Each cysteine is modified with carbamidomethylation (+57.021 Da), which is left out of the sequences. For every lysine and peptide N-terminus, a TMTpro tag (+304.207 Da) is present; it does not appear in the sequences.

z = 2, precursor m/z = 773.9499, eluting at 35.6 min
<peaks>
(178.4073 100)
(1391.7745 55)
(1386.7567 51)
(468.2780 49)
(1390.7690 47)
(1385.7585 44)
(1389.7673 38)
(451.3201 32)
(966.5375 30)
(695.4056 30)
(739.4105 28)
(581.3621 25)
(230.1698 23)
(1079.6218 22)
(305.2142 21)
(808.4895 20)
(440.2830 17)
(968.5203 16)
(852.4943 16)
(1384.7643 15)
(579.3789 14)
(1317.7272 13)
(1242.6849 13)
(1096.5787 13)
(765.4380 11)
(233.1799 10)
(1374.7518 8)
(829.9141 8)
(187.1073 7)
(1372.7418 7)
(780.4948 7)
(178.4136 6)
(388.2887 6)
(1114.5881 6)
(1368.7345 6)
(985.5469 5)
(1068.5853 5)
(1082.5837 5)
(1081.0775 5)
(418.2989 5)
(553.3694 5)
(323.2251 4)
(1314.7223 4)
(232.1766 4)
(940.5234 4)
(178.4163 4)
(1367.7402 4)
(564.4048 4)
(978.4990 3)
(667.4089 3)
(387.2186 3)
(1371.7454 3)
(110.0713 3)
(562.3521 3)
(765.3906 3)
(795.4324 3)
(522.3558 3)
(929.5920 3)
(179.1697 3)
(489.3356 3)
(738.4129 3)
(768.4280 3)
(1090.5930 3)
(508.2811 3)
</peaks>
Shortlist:
1) YINLCQK (near certain)
Modifications: only the fixed ones
Elemental formula: C57[13C]14H117N13[15N]4O18S
Monoisotopic mass: 1545.8834 Da
Precursor mass error: +1.2 ppm
Backbone bonds with an ion: 6 of 6
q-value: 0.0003
From protein: Cation-independent mannose-6-phosphate receptor (IGF2R, P11717)
Species: Homo sapiens
Stretches of unproven order: none
Peaks accounted for: 305.2142 (tag ion), 440.2830 (a_1), 451.3201 (y_1), 468.2780 (b_1), 553.3694 (a_2), 562.3521 (y_2-NH3), 579.3789 (y_2), 581.3621 (b_2), 667.4089 (a_3), 695.4056 (b_3), 739.4105 (y_3), 765.4380 (p-NH3(2+)), 780.4948 (a_4), 808.4895 (b_4), 852.4943 (y_4), 940.5234 (a_5), 966.5375 (y_5), 968.5203 (b_5), 1068.5853 (a_6), 1079.6218 (y_6), 1096.5787 (b_6)

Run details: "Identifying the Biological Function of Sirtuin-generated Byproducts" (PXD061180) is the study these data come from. The sample is from Homo sapiens. Recorded for this sample: strain: HCT116; material: cell lysate; extract: soluble fraction after 48-58 °C heat gradient; multiplexed treatments: water control, O-acetyl-ADP-ribose, ADP-ribose, nicotinamide, NAD, AMP (1 mM each). Proteins were digested with trypsin. Instrument: Orbitrap Fusion Lumos (fragmentation by HCD).